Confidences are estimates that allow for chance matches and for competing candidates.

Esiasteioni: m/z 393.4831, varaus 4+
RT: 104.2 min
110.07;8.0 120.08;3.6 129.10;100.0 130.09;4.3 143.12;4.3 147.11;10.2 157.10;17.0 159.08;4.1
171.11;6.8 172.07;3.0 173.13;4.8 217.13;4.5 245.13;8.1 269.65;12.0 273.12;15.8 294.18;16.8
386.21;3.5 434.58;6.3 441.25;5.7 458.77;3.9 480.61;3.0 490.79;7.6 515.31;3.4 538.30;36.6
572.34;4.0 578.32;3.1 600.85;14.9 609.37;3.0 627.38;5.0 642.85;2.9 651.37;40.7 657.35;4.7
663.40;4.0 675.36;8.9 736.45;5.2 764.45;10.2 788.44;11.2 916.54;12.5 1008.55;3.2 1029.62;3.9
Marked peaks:
110.07: imm. H
120.08: imm. F
129.10: y_1-H2O
130.09: y_1-NH3
143.12: a_2
147.11: y_1
157.10: int GV
159.08: int TG
171.11: b_2
172.07: int GN
217.13: int PF-CO
245.13: int PF
269.65: y_4++
273.12: int TGN
294.18: y_2
386.21: int TGNI
434.58: y_11+++
441.25: y_3
458.77: y_7++
515.31: y_8++
538.30: y_4
572.34: y_9++
600.85: y_10++
642.85: y_11-NH3++
651.37: y_11++
675.36: y_5
788.44: y_6
916.54: y_7
1029.62: y_8
Candidate: LGVTGNIKIHPFFK [near certain]
Modifications: none
Chemical formula: C76H119N19O17
Mass error: +0.1 ppm
Share of listed intensity explained: 88%
Source protein: Protein kinase C delta type (PRKCD, Q05655)
Protein positions: 591-604
Stretches of unproven order: L1-G2

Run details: Taxon: Homo sapiens. Proteins were subjected to digestion with trypsin. Fragmentation type: HCD.